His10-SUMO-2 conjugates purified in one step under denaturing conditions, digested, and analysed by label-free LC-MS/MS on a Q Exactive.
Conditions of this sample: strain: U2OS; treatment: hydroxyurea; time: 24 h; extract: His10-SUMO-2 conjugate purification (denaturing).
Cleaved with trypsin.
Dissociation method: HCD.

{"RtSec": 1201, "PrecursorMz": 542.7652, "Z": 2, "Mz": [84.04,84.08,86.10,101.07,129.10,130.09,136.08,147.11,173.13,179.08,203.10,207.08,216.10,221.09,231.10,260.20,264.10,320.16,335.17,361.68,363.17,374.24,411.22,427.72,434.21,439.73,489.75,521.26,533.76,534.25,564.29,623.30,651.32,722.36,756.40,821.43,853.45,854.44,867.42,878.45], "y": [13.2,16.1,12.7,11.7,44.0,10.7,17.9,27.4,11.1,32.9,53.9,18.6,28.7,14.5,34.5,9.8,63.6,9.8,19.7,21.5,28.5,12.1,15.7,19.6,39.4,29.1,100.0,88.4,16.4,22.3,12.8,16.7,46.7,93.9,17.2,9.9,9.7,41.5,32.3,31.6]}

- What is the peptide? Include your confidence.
  [+43.0058]-YGVASTC[+57.0215]RK
Certainty: 0.99

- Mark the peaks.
  imm K-NH3 at 84.08, y1-H2O at 129.10, y1-NH3 at 130.09, imm Y at 136.08, y1 at 147.11, a1 at 179.08, b1 at 207.08, b2 at 264.10, a3 at 335.17, y6 2+ at 361.68, b3 at 363.17, y7 2+ at 411.22, y8 2+ at 439.73, parent-H2O 2+ at 533.76, parent-NH3 2+ at 534.25, y4 at 564.29, y5 at 651.32, y6 at 722.36, y7 at 821.43, y8 at 878.45

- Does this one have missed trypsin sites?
  missed=1; after R8.

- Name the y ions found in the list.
  y1, y4, y5, y6, y7 and y8.

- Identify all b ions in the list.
  b1, b2 and b3.